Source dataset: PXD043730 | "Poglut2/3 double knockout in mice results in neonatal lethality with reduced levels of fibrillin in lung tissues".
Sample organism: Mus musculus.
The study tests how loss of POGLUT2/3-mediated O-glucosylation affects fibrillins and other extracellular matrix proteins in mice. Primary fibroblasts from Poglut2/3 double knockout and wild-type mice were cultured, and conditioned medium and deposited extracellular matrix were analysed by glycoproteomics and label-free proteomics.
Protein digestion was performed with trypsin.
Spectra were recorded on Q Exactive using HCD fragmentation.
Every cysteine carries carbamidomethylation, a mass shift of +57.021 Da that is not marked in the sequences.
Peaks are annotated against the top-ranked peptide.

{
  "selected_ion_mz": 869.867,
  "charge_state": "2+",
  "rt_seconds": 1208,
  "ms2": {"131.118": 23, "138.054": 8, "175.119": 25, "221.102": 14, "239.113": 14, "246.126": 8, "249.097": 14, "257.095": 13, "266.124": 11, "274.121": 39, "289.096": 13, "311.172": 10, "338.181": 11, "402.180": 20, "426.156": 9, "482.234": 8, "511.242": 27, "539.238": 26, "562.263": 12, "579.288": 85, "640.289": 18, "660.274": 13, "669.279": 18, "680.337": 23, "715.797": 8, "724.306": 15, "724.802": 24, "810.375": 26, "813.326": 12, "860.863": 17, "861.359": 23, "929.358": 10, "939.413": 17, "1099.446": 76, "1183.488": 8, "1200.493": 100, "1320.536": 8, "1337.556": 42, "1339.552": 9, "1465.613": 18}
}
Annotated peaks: no ion series assigned
Peptide: unassigned
Neutral mass: 1737.719 Da